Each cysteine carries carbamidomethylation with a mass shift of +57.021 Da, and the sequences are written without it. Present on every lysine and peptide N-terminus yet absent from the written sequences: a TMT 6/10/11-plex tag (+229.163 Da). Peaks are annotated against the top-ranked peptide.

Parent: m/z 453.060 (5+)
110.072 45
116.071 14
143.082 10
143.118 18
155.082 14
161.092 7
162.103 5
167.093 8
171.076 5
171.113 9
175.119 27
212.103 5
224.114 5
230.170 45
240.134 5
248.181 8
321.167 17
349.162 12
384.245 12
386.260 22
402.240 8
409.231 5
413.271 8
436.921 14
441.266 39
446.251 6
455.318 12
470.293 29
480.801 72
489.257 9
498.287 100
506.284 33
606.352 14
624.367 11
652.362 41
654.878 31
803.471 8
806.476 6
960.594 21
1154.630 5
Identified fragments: {"imm(H)": 110.072, "int(GL-28)": 143.118, "int(GP)": 155.082, "int(GL)": 171.113, "y1": 175.119, "int(GGP)": 212.103, "whole tag": 230.170, "int(PGGH)": 349.162, "b2": 384.245, "y3": 409.231, "a3": 413.271, "y10^3": 436.921, "b3": 441.266, "int(PK)": 455.318, "a4": 470.293, "y6^2": 480.801, "y4-17": 489.257, "b4": 498.287, "y4": 506.284, "y9^2": 606.352, "a6": 624.367, "b6": 652.362, "y10^2": 654.878, "int(PGGHPK)": 803.471, "y6": 960.594}
Plausible peptides:
1. PGGGPGLSTPGGHPKPPHR	0.99
Formula: C95[13C]8H163N29[15N]2O26 | Calculated monoisotopic mass: 2260.2595 Da | Share of listed intensity explained: 83% | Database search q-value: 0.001 | Source protein: Splicing factor, proline- and glutamine-rich (SFPQ, P23246) | Position in protein: 218-236 | Species: Homo sapiens | Observed mass: 2260.264 Da | Stretches of unproven order: P1-G2, P5-G6, L7-T9, G11-H13, P14-K15, P17-H18

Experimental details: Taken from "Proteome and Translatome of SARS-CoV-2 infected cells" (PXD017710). Organism: Homo sapiens. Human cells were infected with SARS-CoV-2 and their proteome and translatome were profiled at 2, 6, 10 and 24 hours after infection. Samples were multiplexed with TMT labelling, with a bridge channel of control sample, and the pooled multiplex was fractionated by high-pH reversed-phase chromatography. Recorded for this sample: run type: fraction series; material: cells; fraction: 8. The proteins underwent trypsin digestion. MS/MS on Q Exactive HF, fragmentation by HCD.